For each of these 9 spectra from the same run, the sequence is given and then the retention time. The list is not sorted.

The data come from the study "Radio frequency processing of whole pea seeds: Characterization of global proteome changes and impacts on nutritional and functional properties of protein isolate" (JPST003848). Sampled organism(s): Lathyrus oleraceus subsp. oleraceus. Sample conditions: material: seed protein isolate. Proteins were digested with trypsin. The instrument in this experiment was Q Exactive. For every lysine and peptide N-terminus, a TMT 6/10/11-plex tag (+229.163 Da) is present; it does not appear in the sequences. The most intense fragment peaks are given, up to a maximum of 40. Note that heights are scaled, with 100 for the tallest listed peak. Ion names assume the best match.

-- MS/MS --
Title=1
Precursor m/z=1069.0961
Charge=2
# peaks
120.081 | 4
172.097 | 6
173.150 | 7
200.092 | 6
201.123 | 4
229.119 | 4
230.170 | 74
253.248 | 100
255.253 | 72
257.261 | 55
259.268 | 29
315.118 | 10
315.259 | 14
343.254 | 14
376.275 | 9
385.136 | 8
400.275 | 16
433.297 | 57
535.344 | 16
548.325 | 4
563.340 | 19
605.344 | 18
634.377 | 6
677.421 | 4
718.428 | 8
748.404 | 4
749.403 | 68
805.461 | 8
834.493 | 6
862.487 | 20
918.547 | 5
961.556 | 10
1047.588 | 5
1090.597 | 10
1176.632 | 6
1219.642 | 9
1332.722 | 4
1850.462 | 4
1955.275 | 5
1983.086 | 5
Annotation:
ion	m/z
internal-LS	201.123
internal-DL	229.119
cleaved tag	230.170
a1	315.259
b1	343.254
y1	376.275
b2	400.275
y2	433.297
a3	535.344
y3	548.325
b3	563.340
y4	605.344
b4	634.377
y5	718.428
b5	749.403
y6	805.461
a6	834.493
b6	862.487
y7	918.547
b7	961.556
y8	1047.588
b8	1090.597
y9	1176.632
b9	1219.642
b10	1332.722
Likeliest peptide: LGYADLVEELSLGDGK (prob. 99%)
Eluted at 84.6 min

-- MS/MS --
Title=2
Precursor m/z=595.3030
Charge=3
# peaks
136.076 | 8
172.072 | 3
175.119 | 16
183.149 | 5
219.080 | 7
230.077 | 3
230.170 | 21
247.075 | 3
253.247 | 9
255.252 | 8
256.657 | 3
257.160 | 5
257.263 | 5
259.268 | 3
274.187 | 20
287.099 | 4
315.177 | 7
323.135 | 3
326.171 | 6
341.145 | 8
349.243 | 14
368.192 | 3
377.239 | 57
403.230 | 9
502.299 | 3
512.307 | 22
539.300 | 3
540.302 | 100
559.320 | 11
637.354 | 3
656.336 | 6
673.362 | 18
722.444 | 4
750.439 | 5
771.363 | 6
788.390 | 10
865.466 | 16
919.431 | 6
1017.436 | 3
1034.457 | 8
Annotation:
ion	m/z
immonium Y	136.076
internal-NG	172.072
y1	175.119
internal-DM-CO	219.080
internal-DN	230.077
cleaved tag	230.170
internal-DM	247.075
y2-NH3	257.160
y2	274.187
internal-DNG	287.099
internal-PID	326.171
a1	349.243
b1	377.239
y3	403.230
y4	502.299
a2	512.307
b2	540.302
y5	559.320
b3	637.354
y6-NH3	656.336
y6	673.362
a4	722.444
b4	750.439
y7-NH3	771.363
y7	788.390
b5	865.466
y8	919.431
y9-NH3	1017.436
y9	1034.457
Likeliest peptide: FYPIDMDNGVEVR (prob. 99%)
Eluted at 65.6 min

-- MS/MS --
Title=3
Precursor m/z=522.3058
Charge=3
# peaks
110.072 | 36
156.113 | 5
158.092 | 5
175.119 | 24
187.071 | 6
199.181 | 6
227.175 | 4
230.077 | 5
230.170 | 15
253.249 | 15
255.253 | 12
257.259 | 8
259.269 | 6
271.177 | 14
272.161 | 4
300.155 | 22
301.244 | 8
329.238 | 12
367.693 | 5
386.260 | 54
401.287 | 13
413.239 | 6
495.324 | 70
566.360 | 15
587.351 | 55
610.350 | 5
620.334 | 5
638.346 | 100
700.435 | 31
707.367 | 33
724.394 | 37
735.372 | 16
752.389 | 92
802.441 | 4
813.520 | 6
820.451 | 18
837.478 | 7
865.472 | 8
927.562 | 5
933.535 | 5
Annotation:
ion	m/z
immonium H	110.072
y1-NH3	158.092
y1	175.119
internal-GE	187.071
internal-LI-CO	199.181
internal-LI	227.175
internal-DN	230.077
cleaved tag	230.170
y2-NH3	271.177
internal-IGE	300.155
a1	301.244
b1	329.238
b5-H2O++	367.693
b2	386.260
y3	401.287
internal-LIGE	413.239
a3	495.324
y5	587.351
a4	610.350
b4-H2O	620.334
b4	638.346
y6	700.435
a5	724.394
b5	752.389
y7	813.520
a6	837.478
b6	865.472
y8	927.562
Likeliest peptide: VGHDNLIGEIIR (prob. 99%)
Eluted at 53.6 min

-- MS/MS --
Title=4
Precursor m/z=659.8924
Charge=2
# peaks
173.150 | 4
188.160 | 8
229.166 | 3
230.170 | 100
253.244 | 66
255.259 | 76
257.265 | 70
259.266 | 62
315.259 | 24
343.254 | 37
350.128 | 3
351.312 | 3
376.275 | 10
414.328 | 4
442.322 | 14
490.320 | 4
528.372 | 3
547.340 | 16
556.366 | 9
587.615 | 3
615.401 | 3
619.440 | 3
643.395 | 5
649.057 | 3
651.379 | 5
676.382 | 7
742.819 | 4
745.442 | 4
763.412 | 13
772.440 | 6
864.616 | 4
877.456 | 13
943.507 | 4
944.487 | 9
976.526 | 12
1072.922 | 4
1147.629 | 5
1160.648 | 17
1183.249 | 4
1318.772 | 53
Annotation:
ion	m/z
cleaved tag	230.170
a1	315.259
b1	343.254
y1	376.275
a2	414.328
b2	442.322
y2	490.320
a3	528.372
y3	547.340
b3	556.366
a4	615.401
b4	643.395
parent-NH3++	651.379
y4	676.382
y5	763.412
b5	772.440
y6	877.456
b7	943.507
y7	976.526
parent	1318.772
Likeliest peptide: IVNSEGNK (prob. 99%)
Eluted at 31.8 min

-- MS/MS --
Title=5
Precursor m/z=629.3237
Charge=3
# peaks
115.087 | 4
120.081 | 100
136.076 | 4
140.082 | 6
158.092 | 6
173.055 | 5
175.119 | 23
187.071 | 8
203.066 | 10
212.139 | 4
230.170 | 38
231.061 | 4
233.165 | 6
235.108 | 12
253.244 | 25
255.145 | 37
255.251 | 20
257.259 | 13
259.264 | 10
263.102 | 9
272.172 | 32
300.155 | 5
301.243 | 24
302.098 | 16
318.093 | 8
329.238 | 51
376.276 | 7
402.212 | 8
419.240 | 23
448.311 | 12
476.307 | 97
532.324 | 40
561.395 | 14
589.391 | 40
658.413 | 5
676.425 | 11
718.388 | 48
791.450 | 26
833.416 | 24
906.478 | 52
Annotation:
ion	m/z
immonium F	120.081
y1-NH3	158.092
internal-DG	173.055
y1	175.119
internal-GE	187.071
internal-SD	203.066
cleaved tag	230.170
internal-DD	231.061
internal-DF-CO	235.108
y2-NH3	255.145
internal-DF	263.102
y2	272.172
internal-GEL	300.155
a1	301.243
internal-DGE	302.098
internal-SDD	318.093
b1	329.238
y3-NH3	402.212
y3	419.240
a2	448.311
b2	476.307
y4	532.324
a3	561.395
b3	589.391
b4-H2O	658.413
b4	676.425
y6	718.388
b5	791.450
y7	833.416
b6	906.478
Likeliest peptide: VFISDDFDGELFPR (prob. 99%)
Eluted at 81.3 min

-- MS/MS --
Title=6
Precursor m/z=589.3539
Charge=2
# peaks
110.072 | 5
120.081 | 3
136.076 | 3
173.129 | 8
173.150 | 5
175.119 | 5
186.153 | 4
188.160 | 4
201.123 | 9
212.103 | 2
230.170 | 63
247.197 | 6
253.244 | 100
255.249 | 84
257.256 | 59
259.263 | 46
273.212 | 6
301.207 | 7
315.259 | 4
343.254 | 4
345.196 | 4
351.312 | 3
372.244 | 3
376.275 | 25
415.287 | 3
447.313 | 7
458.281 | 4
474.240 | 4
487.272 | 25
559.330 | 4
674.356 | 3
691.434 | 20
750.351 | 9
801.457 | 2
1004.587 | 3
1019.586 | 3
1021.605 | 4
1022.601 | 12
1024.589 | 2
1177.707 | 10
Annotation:
ion	m/z
immonium F	120.081
cleaved tag	230.170
a1	273.212
b1	301.207
b2	372.244
y1	376.275
y2	447.313
b3	487.272
y4	691.434
Likeliest peptide: AADPFAK (prob. 99%)
Eluted at 43.5 min

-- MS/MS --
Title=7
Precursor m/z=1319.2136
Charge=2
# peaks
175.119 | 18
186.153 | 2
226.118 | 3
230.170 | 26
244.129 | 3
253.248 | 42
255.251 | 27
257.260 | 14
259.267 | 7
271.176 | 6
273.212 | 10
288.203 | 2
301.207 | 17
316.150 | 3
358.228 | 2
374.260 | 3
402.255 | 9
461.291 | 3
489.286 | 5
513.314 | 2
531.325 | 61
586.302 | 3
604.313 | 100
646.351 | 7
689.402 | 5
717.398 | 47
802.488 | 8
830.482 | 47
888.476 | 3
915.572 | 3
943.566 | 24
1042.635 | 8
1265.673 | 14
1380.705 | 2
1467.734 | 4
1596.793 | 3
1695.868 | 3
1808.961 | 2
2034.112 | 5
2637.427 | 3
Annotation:
ion	m/z
y1	175.119
internal-GSV-H2O	226.118
cleaved tag	230.170
internal-GSV	244.129
y2-NH3	271.176
a1	273.212
y2	288.203
b1	301.207
internal-SDL	316.150
a2	374.260
b2	402.255
a3	461.291
b3	489.286
y5-H2O	513.314
y5	531.325
b4-H2O	586.302
b4	604.313
y6	646.351
a5	689.402
b5	717.398
a6	802.488
b6	830.482
y8	888.476
a7	915.572
b7	943.566
b8	1042.635
y11	1265.673
y12	1380.705
y13	1467.734
y18	2034.112
parent	2637.427
Likeliest peptide: ATSDLLLVQSDLYTLEDGSVIR (prob. 99%)
Eluted at 87.9 min

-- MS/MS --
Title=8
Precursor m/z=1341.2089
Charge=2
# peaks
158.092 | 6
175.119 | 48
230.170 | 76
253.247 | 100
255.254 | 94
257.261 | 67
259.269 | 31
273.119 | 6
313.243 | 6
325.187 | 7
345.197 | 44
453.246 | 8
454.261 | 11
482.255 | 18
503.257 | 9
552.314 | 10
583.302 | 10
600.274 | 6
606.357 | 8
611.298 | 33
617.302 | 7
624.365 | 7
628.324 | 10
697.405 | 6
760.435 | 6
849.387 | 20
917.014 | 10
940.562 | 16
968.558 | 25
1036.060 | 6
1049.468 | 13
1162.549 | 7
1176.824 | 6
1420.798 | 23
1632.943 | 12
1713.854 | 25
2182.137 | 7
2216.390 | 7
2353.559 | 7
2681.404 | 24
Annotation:
ion	m/z
y1-NH3	158.092
y1	175.119
cleaved tag	230.170
y2-NH3	273.119
internal-PVQ	325.187
b1	345.197
internal-PVQQ	453.246
a2	454.261
b2	482.255
y5	503.257
internal-PVQQV	552.314
a3	583.302
y6-NH3	600.274
internal-HEK-H2O	606.357
b3	611.298
y6	617.302
internal-HEK	624.365
y8	849.387
b12++	917.014
a4	940.562
b4	968.558
y17++	1036.060
y10	1049.468
y11	1162.549
b8	1420.798
b10	1632.943
y16	1713.854
y18-H2O	2182.137
parent	2681.404
Likeliest peptide: DHEKPVQQVIAEMTNGGVDR (prob. 99%)
Eluted at 56.0 min

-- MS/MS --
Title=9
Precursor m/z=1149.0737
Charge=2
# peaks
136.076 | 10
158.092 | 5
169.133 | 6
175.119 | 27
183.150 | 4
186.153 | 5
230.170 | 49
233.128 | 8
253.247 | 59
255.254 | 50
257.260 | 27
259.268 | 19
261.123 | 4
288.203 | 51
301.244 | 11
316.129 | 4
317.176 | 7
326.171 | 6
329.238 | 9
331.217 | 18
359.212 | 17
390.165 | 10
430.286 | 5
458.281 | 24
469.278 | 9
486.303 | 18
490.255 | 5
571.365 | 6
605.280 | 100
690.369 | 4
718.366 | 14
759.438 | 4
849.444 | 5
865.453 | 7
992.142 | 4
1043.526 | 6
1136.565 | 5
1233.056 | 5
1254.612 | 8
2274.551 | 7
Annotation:
ion	m/z
immonium Y	136.076
y1-NH3	158.092
y1	175.119
cleaved tag	230.170
internal-PY-CO	233.128
internal-PY	261.123
y2	288.203
internal-EW	316.129
internal-DLP	326.171
a1	331.217
b1	359.212
internal-EPY	390.165
b2	490.255
b3	605.280
a4	690.369
b4	718.366
y6	865.453
b7	1043.526
y9	1254.612
Likeliest peptide: EMDLPVEPYEWYLDLR (prob. 99%)
Eluted at 90.0 min